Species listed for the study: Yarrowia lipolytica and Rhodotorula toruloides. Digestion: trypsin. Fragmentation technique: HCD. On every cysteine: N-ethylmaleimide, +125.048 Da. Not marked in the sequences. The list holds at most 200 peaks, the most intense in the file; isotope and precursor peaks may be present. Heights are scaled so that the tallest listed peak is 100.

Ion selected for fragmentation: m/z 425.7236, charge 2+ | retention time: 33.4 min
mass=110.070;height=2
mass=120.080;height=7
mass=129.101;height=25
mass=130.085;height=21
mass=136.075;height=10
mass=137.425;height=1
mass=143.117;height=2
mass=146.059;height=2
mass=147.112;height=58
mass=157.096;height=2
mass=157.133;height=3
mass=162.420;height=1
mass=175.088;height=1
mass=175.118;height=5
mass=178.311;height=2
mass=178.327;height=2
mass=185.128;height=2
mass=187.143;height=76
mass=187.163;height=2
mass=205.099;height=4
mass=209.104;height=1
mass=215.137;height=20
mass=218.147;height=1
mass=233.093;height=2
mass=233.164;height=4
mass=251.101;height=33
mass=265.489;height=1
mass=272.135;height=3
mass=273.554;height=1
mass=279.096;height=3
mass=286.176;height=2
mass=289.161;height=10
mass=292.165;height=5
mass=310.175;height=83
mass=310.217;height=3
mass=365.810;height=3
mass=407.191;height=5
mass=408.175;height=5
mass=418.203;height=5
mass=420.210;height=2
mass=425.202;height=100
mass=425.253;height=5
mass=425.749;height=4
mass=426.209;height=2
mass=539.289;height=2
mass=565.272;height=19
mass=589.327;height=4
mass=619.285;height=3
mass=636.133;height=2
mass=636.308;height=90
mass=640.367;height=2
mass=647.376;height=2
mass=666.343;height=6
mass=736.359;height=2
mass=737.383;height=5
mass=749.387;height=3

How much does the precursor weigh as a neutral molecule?
Applying (m/z − 1.00728) × 2 yields 849.433 Da.

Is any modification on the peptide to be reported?
None to report.

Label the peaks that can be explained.
120.08 (immonium F) | 157.13 (int. LA-28) | 175.12 (y1) | 185.13 (int. LA) | 187.14 (a2) | 215.14 (b2) | 272.14 (y2-17) | 286.18 (b3) | 289.16 (y2) | 418.20 (y3) | 565.27 (y4) | 619.29 (y5-17) | 636.31 (y5) | 749.39 (y6)

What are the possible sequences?
TLAFENR [secure]

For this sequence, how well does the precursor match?
By calculation the m/z is 425.7245, which means an error of -2.1 ppm.